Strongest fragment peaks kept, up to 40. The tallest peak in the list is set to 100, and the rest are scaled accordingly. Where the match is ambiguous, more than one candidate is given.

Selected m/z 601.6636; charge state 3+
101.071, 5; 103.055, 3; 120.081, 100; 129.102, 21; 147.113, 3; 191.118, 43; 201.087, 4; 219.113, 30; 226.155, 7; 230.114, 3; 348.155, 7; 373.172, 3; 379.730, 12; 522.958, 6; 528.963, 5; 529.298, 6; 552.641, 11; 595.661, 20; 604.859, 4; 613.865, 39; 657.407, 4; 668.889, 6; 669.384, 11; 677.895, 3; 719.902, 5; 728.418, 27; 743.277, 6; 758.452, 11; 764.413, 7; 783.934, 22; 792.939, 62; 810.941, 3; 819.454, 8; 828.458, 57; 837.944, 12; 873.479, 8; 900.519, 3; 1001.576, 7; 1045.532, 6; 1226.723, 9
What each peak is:
147.11 y1 +K
657.41 y5
758.45 y6 +T
379.73 y6++
873.48 y7 +D
1001.58 y8 +K
1226.72 y10 +PK
613.87 y10++
677.90 y11++ +Q
728.42 y12++ +T
792.94 y13++ +E
528.96 y13+++
828.46 y14++ +A
552.64 y14+++
219.11 b2 +FA
348.16 b3 +E
1045.53 b9
764.41 b13++
129.10 y1-H2O
604.86 y10-H2O++
668.89 y11-H2O++
669.38 y11-NH3++
719.90 y12-NH3++
783.93 y13-H2O++
819.45 y14-H2O++
191.12 a2
595.66 p-H2O+++
201.09 AE internal
226.16 PK internal
230.11 TQ internal
101.07 Q immonium
120.08 F immonium
529.30 y13+++ iso1
Likeliest peptide: FAETQPKKDTPRKEK (99%)
Modifications: none; Chemical formula: C79H131N23O25; Intensity explained: 94%; Protein match: Elongation factor 1-gamma (EEF1G, P26641); Order not shown by the fragments: P6-K7, P11-K13

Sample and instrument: The sample was prepared from Homo sapiens. Fragmentation type: HCD.